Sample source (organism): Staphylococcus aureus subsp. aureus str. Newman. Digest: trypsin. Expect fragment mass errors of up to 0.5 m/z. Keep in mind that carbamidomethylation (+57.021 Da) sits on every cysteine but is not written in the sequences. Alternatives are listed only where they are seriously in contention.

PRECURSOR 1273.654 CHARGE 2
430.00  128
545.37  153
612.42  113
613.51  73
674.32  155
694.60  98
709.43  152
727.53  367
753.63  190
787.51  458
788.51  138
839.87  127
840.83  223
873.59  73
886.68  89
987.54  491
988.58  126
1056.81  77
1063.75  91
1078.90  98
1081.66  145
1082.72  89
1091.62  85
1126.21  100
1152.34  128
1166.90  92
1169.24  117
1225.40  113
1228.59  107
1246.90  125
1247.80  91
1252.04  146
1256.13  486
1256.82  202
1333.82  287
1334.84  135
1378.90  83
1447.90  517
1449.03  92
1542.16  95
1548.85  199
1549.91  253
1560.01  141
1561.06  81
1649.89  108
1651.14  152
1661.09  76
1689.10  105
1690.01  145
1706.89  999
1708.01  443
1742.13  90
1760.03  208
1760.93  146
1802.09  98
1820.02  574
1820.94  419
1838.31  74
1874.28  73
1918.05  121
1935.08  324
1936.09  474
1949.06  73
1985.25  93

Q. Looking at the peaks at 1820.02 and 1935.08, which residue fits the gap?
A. Measured gap 115.06 versus residue mass 115.03: a match to aspartate (D).

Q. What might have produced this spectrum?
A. SKIIGIDLGTTNSCVTVLEGDEPK
Chance of being right: 0.99

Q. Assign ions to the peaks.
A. 545.37 y5 | 612.42 b6 | 674.32 y6 | 709.43 b7-H2O | 727.53 b7 | 787.51 y7 | 788.51 y7 iso1 | 840.83 b8 | 886.68 y8 | 987.54 y9 | 988.58 y9 iso1 | 1081.66 b11-H2O | 1152.34 b22^2 | 1246.90 y11 | 1247.80 y11 iso1 | 1333.82 y12 | 1334.84 y12 iso1 | 1447.90 y13 | 1449.03 y13 iso1 | 1548.85 y14 | 1560.01 b15 | 1561.06 b15 iso1 | 1649.89 y15 | 1661.09 b16 | 1706.89 y16 | 1708.01 y16 iso1 | 1742.13 b17-H2O | 1760.03 b17 | 1760.93 b17 iso1 | 1820.02 y17 | 1820.94 y17 iso1 | 1918.05 y18-NH3 | 1935.08 y18 | 1936.09 y18 iso1

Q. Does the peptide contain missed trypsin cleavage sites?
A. No cut occurred after K2, so the count is 1.